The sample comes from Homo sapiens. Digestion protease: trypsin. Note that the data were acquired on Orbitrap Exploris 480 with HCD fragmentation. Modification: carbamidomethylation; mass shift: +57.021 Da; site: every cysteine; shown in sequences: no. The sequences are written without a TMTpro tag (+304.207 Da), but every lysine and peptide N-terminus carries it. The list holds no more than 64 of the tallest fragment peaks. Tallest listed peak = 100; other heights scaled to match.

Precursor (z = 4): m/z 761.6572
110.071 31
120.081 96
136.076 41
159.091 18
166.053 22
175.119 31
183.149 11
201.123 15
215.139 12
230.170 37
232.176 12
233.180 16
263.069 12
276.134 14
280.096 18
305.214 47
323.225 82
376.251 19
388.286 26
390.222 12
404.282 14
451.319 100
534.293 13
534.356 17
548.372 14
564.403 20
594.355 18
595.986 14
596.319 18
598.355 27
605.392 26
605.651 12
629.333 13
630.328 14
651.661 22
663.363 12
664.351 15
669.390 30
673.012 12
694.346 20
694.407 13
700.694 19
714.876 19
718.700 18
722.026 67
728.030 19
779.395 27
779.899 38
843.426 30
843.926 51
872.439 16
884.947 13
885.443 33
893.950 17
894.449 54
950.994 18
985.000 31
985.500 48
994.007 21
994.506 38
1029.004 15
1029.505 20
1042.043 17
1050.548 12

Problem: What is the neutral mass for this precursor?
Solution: Multiplying (m/z − 1.00728) by 4 gives a neutral mass of 3042.600 Da.

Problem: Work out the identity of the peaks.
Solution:
ion	m/z
y1 +K	451.319
y2 +M[+15.9949]	598.355
y3 +A	669.390
b1 +A	376.251
b7++	534.293
b9++ +PY	664.351
b10++ +T	714.876
b11++ +E	779.395
b12++ +Q	843.426
b13++ +T	893.950
b15++ +IS	994.007
b16++ +L	1050.548
y2-CH4SO	534.356
y3-CH4SO	605.392
b13-H2O++	884.947
b13-NH3++	885.443
b15-H2O++	985.000
b15-NH3++	985.500
b16-NH3++	1042.043
a3	548.372
immonium F	120.081
immonium Y	136.076
whole tag	305.214
b11++ isotope	779.899
b12++ isotope	843.926
b15++ isotope	994.506

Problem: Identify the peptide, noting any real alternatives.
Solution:
* AVTGYRDPYTEQTISLFQAM[+15.9949]K - near certain, 99%